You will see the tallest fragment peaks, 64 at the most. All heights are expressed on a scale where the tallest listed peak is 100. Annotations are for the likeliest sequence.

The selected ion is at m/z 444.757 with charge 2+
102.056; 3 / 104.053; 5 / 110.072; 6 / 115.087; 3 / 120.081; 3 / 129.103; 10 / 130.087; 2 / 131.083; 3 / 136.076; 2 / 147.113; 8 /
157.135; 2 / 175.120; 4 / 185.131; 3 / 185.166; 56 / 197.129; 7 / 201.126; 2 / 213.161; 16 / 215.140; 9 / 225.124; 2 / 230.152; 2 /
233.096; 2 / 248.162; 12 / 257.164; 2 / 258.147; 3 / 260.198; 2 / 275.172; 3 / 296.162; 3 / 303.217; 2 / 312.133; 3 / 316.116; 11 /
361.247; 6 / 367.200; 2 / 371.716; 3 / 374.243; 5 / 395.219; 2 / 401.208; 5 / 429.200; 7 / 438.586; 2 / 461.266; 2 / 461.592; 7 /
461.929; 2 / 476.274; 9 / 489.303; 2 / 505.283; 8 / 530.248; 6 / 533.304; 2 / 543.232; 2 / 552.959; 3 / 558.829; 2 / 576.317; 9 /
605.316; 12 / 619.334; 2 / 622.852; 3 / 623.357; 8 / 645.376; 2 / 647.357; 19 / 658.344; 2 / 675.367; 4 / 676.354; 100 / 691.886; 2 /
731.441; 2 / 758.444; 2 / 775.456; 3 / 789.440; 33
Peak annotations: 147.113: y1 | 248.162: y2 | 361.247: y3 | 476.274: y4 | 605.316: y5 | 676.354: y6 | 789.440: y7 | 395.219: y7^2+ | 213.161: b2 | 129.103: y1-18 | 130.087: y1-17 | 230.152: y2-18 | 658.344: y6-18 | 185.166: a2 | 157.135: LA-28 internal | 185.131: LA internal | 197.129: IT-18 internal | 215.140: IT internal | 316.116: AED internal | 429.200: LAED internal | 102.056: immonium E
Candidate: VLAEDITK (99%)
Mods: none
Formula: C39H69N9O14
Theoretical neutral mass: 887.4964 Da
Explained intensity: 66%
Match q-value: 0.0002
From protein: Methyltransferase, putative (DVU_1531, Q72BV3)
Species: Nitratidesulfovibrio vulgaris
Measured neutral mass: 887.499 Da
Order not fixed by the main ion series: none

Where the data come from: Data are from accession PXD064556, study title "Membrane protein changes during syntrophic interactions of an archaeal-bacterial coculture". The study covers Nitratidesulfovibrio vulgaris str. Hildenborough and Methanococcus maripaludis S2. Conditions of this sample: material: whole cells; medium: CCMA medium, anaerobic, 37 °C; time: stationary phase. Protease for the digest: trypsin. Acquired on Orbitrap Exploris 480 with HCD.